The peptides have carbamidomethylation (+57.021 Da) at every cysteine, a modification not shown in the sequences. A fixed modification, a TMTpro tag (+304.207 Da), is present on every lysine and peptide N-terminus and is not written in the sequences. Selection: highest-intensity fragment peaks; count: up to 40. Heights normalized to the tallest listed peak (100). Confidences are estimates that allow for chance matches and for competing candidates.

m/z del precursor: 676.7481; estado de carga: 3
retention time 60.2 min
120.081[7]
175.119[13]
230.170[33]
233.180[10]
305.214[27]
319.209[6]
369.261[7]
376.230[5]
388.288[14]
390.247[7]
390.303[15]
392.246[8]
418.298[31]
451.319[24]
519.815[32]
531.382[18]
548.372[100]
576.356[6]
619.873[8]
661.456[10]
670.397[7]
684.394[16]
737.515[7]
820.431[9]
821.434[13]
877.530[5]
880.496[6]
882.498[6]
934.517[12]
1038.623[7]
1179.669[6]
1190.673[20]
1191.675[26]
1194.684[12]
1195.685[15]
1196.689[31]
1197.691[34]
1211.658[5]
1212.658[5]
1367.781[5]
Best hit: KWDLSELPK
Conf.: 0.99
Calculated monoisotopic mass: 2027.2237 Da
Error: -0.6 ppm
Intensity explained: 41%
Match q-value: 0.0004
Taxon: Rattus norvegicus
Order not fixed by the main ion series: W2-D3
Annotated peaks:
305.214 whole tag
369.261 b1^2+
451.319 y1
519.815 b3^2+
548.372 y2
576.356 b4^2+
619.873 b5^2+
661.456 y3
684.394 b6^2+
737.515 b1
877.530 y5
1038.623 b3
1367.781 b6

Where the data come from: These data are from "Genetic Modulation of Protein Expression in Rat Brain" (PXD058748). The sample comes from Rattus norvegicus. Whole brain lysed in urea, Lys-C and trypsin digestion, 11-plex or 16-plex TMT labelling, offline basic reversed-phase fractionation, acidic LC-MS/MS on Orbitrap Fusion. Experimental condition: material: whole brain. Proteins were subjected to digestion with trypsin. Instrument: Orbitrap Fusion (fragmentation by HCD).